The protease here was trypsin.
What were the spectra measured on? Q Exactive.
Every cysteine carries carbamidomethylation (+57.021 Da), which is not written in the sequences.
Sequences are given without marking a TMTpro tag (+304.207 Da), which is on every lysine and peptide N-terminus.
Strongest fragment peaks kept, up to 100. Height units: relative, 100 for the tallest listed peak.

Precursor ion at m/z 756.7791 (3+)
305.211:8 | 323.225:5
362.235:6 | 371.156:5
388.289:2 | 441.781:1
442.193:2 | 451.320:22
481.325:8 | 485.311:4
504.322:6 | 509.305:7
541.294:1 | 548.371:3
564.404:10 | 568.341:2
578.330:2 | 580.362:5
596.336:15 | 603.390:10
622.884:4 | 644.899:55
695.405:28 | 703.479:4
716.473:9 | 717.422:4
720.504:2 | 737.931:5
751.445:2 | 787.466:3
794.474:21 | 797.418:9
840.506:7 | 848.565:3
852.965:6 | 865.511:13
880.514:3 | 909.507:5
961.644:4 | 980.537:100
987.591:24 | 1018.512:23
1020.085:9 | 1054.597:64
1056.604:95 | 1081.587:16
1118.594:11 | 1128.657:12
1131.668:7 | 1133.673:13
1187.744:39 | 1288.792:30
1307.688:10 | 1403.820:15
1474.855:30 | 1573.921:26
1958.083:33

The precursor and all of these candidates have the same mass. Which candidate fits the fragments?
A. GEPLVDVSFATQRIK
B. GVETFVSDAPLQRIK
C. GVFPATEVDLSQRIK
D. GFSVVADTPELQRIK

D = GFSVVADTPELQRIK. Matched b and y ions per candidate: 7 for A, 11 for B, 7 for C and 26 for D.

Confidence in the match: confident, 99%
Identified fragments: 362.235 is b1, 451.320 is y1, 481.325 is y5^2+, 509.305 is b2, 564.404 is y2, 568.341 is a3, 578.330 is b3-H2O, 596.336 is b3, 644.899 is y8^2+, 695.405 is b4, 703.479 is y3-NH3, 720.504 is y3, 737.931 is y10^2+, 787.466 is y11^2+, 794.474 is b5, 848.565 is y4, 852.965 is b13^2+, 865.511 is b6, 880.514 is y13^2+, 909.507 is b14^2+, 961.644 is y5, 980.537 is b7, 1081.587 is b8, 1187.744 is y7, 1288.792 is y8, 1307.688 is b10, 1403.820 is y9, 1474.855 is y10, 1573.921 is y11